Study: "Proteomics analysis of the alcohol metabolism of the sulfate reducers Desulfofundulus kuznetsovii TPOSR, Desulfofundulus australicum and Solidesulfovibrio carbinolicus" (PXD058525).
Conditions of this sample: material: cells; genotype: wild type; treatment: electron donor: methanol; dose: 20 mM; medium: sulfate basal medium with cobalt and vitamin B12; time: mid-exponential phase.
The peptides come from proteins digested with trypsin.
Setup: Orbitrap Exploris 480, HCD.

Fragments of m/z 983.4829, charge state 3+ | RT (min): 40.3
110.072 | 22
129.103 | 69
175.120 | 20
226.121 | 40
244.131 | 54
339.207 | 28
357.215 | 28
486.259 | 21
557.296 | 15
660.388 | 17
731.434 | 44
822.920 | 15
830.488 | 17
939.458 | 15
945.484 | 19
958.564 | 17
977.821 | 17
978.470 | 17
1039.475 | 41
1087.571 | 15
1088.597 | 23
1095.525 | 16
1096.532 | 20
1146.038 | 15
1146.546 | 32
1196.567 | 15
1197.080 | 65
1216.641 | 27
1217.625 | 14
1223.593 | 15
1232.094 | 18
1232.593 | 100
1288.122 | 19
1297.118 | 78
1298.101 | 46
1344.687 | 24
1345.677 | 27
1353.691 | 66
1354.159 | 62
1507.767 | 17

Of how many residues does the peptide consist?
The peptide has 26 residues.

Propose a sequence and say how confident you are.
DKLEATTLDMADHYQEEQVAAMLAVR [near certain]

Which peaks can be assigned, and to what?
244.131	b_2
731.434	y_7
226.121	b_2-H2O
1146.546	y_20++ M+1
357.215	b_3
339.207	b_3-H2O
1216.641	y_11
1344.687	y_12
110.072	imm. H
486.259	b_4
175.120	y_1
1288.122	y_23-NH3++
1232.094	y_22++
1507.767	y_13
958.564	y_9
977.821	p-NH3+++
830.488	y_8
660.388	y_6
1095.525	y_19++
557.296	b_5
1146.038	y_20++
1196.567	y_21++
822.920	y_14++
1223.593	y_22-NH3++

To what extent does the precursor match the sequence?
The theoretical value, m/z 983.4758, yields a relative error of +7.2 ppm.